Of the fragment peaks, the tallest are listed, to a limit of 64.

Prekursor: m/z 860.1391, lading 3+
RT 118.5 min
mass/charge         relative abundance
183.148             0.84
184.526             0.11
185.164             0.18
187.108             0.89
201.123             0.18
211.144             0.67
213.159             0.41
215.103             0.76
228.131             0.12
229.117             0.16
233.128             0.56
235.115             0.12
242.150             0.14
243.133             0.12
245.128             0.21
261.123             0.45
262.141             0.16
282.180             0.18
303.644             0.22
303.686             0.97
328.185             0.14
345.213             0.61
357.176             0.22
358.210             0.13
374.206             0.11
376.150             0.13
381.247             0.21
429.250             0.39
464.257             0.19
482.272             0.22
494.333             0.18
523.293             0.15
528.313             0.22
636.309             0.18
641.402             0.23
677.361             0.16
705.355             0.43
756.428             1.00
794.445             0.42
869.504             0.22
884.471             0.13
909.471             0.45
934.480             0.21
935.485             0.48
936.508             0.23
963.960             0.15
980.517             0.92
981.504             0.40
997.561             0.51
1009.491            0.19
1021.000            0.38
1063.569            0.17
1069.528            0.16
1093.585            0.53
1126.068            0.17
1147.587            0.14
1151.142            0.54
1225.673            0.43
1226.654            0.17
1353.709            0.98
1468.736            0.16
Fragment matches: 345.213 is y(3), 482.272 is y(4), 794.445 is y(7), 909.471 is y(8), 980.517 is y(9), 1093.585 is y(10), 1353.709 is y(12), 677.361 is y(12)²⁺, 1468.736 is y(13), 245.128 is b(2), 358.210 is b(3), 429.250 is b(4), 528.313 is b(5), 641.402 is b(6), 756.428 is b(7), 869.504 is b(8), 997.561 is b(9), 1225.673 is b(11), 328.185 is y(3)-NH3, 464.257 is y(4)-H2O, 233.128 is y(4)-NH3²⁺, 183.148 is int PI-CO, 185.164 is int VI-CO, 187.108 is int DV-CO, 201.123 is int ID-CO, 211.144 is int PI, 213.159 is int VI, 215.103 is int DV, 229.117 is int ID, 242.150 is int IQ, 261.123 is int PY, 282.180 is int PIA, 357.176 is int DIQ, 374.206 is int PYL, 376.150 is int DPY, 381.247 is int PIAV, 494.333 is int PIAVI
Peptide candidates:
- FPIAVIDIQIDPYLADVNVHPTK	0.98
PTMs: none
Molecular formula: C121H188N28O34
Calculated monoisotopic mass: 2577.3843 Da
Mass error: +4.3 ppm
Backbone bonds with an ion: 16 of 22
Source protein: DNA mismatch repair protein MutL (mutL, Q8DRX0)
Protein's organism: Streptococcus mutans
Residues whose order the peaks leave open: F1-P2, P12-Y13, V17-V19, P21-K23

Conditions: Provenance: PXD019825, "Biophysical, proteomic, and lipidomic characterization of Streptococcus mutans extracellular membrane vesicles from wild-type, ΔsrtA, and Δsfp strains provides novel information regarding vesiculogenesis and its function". Organism(s): Streptococcus mutans serotype C. Sample conditions: material: cytoplasmic membrane; medium: Terleckyj defined medium; genotype: wild type. Cleavage enzyme: trypsin. MS instrument: Q Exactive HF.